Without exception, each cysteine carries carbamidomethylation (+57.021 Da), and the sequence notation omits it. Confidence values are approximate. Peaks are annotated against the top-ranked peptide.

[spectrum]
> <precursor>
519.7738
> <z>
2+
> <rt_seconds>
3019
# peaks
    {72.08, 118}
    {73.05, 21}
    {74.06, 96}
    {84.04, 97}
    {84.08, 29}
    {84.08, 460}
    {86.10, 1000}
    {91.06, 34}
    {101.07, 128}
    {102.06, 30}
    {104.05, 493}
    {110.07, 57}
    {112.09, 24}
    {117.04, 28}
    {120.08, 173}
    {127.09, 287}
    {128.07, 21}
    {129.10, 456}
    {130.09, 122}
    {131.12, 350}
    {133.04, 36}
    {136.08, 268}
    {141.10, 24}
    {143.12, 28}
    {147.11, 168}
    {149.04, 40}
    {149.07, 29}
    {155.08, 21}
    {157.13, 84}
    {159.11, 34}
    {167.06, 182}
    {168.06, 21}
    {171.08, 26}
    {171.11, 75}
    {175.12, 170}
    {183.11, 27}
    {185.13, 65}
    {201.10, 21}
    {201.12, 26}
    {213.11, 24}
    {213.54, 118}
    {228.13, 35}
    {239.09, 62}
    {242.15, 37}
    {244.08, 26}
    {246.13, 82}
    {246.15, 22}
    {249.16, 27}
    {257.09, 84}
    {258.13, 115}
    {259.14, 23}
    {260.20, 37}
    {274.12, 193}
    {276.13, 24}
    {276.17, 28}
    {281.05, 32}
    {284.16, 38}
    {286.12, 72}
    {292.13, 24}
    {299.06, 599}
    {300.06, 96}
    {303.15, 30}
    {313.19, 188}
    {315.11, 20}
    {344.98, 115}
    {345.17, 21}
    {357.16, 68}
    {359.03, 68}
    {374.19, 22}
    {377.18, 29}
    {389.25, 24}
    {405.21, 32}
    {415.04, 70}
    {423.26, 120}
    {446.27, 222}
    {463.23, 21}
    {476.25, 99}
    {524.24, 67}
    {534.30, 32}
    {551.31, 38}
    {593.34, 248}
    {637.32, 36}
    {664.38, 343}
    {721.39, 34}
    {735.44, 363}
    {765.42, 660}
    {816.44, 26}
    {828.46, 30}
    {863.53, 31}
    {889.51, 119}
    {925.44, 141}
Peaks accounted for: y1 +R 175.12; y2 +T 276.17; y3 +I 389.25; y4 +G 446.27; y5 +F 593.34; y6 +A 664.38; y7 +T 765.42; y8 +C 925.44; y8²⁺ 463.23; b2 +LC 274.12; y2-NH3 259.14; b3-H2O 357.16; a2 246.13; int. AFG 276.13; int. TAFG 377.18; imm(T) 74.06; imm(L/I) 86.10; imm(R-NH3) 112.09; imm(F) 120.08; imm(C(cam)) 133.04
Sequences that fit:
* LCTAFGITR, 99%
Mods: only the fixed ones | Elemental formula: C45H75N13O13S | Calculated monoisotopic mass: 1037.5328 Da | Precursor mass error: +0.2 ppm | Explained intensity: 34% | Cleavages seen: 8 of 8 | Order not fixed by the main ion series: none

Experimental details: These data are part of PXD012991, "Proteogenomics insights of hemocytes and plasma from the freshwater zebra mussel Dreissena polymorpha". Sample source (organism): Dreissena polymorpha. Peptides were produced with trypsin as the protease. Source instrument: Q Exactive.